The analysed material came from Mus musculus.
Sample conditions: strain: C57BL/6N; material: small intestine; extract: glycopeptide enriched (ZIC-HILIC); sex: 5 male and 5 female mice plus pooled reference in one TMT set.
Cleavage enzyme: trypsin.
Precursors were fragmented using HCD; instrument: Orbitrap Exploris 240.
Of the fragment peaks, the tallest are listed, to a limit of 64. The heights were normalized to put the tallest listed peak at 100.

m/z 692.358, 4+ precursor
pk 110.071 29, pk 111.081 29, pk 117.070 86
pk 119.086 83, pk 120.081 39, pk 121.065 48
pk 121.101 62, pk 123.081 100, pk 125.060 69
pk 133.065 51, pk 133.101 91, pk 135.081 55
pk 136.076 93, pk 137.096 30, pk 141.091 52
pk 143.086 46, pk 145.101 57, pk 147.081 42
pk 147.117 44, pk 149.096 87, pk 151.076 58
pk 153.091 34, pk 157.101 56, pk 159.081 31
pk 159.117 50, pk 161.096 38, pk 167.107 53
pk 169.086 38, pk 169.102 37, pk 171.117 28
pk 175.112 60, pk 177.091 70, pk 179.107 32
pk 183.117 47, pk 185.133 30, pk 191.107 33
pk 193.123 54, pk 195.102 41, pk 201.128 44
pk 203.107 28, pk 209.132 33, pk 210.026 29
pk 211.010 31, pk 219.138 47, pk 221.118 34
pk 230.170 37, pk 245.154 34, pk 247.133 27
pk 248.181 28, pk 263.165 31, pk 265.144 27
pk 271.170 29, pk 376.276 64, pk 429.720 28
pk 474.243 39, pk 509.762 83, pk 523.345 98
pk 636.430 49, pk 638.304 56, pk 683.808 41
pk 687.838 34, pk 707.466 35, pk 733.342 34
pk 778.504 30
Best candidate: (tmt)-THSYGTAAMGC(cam)VYMGTAAALFK(tmt) - 0.90
Mods: a TMT 6/10/11-plex tag on the N-terminus, carbamidomethylation on C11 and a TMT 6/10/11-plex tag on K22; Theoretical neutral mass: 2765.3745 Da; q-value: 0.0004; Taxon: Mus musculus; Precursor neutral mass: 2765.403 Da; Stretches of unproven order: T1-A7, M9-C11, Y13-A17
Fragment matches: y2 (523.345); imm(Y) (136.076); b8++ (509.762); y1 (376.276); y3 (636.430); b11++ (683.808); b7++ (474.243); imm(F) (120.081); tag ion (230.170); y4 (707.466); b12++ (733.342); y5 (778.504); imm(H) (110.071); b6-H2O++ (429.720)